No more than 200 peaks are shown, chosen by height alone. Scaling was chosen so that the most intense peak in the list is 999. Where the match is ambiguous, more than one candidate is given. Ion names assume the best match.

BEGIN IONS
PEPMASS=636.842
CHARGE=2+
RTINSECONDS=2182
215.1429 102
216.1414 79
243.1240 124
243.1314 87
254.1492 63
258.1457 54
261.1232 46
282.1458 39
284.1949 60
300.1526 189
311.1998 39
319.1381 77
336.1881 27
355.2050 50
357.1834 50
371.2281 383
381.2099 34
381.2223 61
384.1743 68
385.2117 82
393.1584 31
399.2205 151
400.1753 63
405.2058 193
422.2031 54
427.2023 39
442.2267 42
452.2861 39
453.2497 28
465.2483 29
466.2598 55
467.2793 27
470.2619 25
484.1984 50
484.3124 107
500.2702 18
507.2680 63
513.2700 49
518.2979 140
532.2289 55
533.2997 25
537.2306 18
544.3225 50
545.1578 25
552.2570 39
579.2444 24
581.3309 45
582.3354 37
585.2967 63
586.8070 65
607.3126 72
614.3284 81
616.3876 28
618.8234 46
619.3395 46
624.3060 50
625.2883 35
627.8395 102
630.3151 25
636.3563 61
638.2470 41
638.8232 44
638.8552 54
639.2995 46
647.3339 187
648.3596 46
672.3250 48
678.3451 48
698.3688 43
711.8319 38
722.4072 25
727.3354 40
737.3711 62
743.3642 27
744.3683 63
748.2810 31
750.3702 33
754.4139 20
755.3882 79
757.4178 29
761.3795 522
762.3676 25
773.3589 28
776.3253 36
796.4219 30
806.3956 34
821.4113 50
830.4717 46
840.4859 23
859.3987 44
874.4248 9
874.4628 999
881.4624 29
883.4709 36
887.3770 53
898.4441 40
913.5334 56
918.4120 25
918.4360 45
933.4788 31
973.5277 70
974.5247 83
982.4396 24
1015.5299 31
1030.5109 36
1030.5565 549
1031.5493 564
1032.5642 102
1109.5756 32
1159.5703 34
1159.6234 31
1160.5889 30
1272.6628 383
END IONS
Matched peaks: a2 215.1429 | b2 243.1314 | b3-H2O 282.1458 | b3 300.1526 | a4 371.2281 | b4-H2O 381.2099 | b4 399.2205 | y3 405.2058 | int(LNEI) 470.2619 | y9-NH3++ 507.2680 | y4 518.2979 | p-H2O++ 627.8395 | y5-NH3 630.3151 | y5 647.3339 | b7-H2O 737.3711 | y6-H2O 743.3642 | b7 755.3882 | y6 761.3795 | y7 874.4628 | y8 973.5277 | y8 13C 974.5247 | y9 1030.5565 | y10 1159.5703
Proposed peptide: LEGVLNEIETR
Est. probability: 0.99
PTMs: none | Elemental formula: C54H93N15O20 | Calculated mass: 1271.6721 Da | Share of listed intensity explained: 46% | Bond coverage: 8 of 10 | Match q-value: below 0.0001 | Source protein: Flagellar assembly protein FliX (fliX, O32348) | Species: Caulobacter vibrioides | Neutral mass: 1271.669 Da

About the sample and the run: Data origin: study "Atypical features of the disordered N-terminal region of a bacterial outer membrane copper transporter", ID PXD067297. The sample was prepared from Caulobacter vibrioides NA1000. The sample: strain: NA1000; medium: PYE. The protease here was trypsin. What were the spectra measured on? timsTOF Pro.